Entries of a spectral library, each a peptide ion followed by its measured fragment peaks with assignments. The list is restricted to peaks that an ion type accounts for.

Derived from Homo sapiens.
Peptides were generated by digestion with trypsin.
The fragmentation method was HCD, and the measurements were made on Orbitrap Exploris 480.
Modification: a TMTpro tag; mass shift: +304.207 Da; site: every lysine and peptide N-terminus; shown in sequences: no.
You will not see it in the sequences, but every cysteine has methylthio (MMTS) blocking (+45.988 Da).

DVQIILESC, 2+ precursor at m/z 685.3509
168.015 199 y(1)
243.134 164 internal LE
420.242 218 b(1)
519.310 206 b(2)
647.367 999 b(3)
760.454 639 b(4)
Certainty: confident, 98%

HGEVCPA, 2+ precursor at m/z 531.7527
110.071 88 immonium H
159.076 16 internal GE-28
187.071 43 internal GE
187.108 999 y(2)
201.123 13 internal EV-28
219.062 77 internal CP-28
229.118 15 internal EV
247.057 38 internal CP
286.140 14 internal GEV
305.214 111 tag ion
336.105 60 y(3)
355.201 19 b(4)-18^2
364.207 42 b(4)^2
414.279 111 a(1)
442.273 195 b(1)
499.295 157 b(2)
600.343 134 a(3)
628.337 534 b(3)
699.411 79 a(4)
727.406 104 b(4)
848.409 31 a(5)
876.403 18 b(5)
Certainty: probable, 90%

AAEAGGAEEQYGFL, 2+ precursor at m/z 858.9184
120.081 999 immonium F
136.076 808 immonium Y
201.088 115 internal AE
221.093 127 internal YG
279.171 159 y(2)
376.252 267 b(1)
548.337 159 a(3)
576.332 369 b(3)
647.371 285 b(4)
704.390 184 b(5)
761.412 604 b(6)
832.449 427 b(7)
961.488 169 b(8)
1090.534 160 b(9)
Certainty: confident, 99%